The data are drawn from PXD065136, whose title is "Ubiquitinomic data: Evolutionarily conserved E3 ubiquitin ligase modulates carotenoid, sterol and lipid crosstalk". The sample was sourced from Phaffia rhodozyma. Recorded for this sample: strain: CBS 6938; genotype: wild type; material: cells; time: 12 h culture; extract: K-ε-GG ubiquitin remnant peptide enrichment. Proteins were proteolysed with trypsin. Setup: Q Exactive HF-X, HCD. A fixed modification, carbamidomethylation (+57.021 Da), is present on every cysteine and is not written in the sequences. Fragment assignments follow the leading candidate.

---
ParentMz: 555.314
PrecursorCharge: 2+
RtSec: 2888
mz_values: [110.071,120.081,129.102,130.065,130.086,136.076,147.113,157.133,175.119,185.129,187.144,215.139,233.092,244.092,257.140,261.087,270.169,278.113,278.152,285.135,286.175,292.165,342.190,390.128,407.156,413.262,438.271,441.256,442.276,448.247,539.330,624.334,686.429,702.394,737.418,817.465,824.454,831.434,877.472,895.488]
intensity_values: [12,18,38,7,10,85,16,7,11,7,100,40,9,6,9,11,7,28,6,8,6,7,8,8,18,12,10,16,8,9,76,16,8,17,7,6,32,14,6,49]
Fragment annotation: 147.113 -> y1 +K, 438.271 -> y3 +KY, 624.334 -> y5 +AD, 737.418 -> y6 +I, 824.454 -> y7 +S, 895.488 -> y8 +A, 448.247 -> y8++, 215.139 -> b2 +TL, 286.175 -> b3 +A, 129.102 -> y1-H2O, 130.086 -> y1-NH3, 292.165 -> y2-H2O, 877.472 -> y8-H2O, 187.144 -> a2, 157.133 -> LA-CO internal, 185.129 -> LA internal, 136.076 -> Imm-Y
Peptide call: TLASIADKYK, very high, 99%
Elemental formula: C50H84N12O16
Explained intensity: 58%
Cleavages seen: 6 of 9
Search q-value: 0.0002
Source protein: Alcohol dehydrogenase (A0A0F7SMH3)
Organism: Phaffia rhodozyma
Observed mass: 1108.613 Da